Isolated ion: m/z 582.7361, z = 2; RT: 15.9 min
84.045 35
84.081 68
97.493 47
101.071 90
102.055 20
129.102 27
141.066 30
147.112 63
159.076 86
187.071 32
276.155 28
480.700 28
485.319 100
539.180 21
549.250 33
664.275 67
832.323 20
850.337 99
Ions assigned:
* 147.112 = y1 +K
* 276.155 = y2 +E
* 549.250 = y5 +GSE
* 664.275 = y6 +D
* 850.337 = y8 +GE
* 187.071 = b2 +GE
* 129.102 = y1-H2O
* 832.323 = y8-H2O
* 480.700 = y9-H2O++
* 159.076 = a2
* 84.045 = Imm-E-H2O
* 84.081 = Imm-K-NH3
* 101.071 = Imm-Q
* 102.055 = Imm-E
First choice: GEQGEDGSEEK
Conf.: firm
Other candidates: none close
Modifications: none
Precursor mass error: -0.2 ppm
Matched intensity: 78%
Residues whose order the peaks leave open: G1-E2, G4-E5, G7-E9

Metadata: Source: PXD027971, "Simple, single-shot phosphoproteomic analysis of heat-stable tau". Organisms in this study: Macaca mulatta and Rattus norvegicus. Experimental condition: material: dorsolateral prefrontal cortex; time: 19.5 years of age; age group: aged, low tau phosphorylation; extract: heat-stable fraction, TiO2 phosphopeptide enrichment. Proteolysis was carried out with trypsin. Spectra from Q Exactive.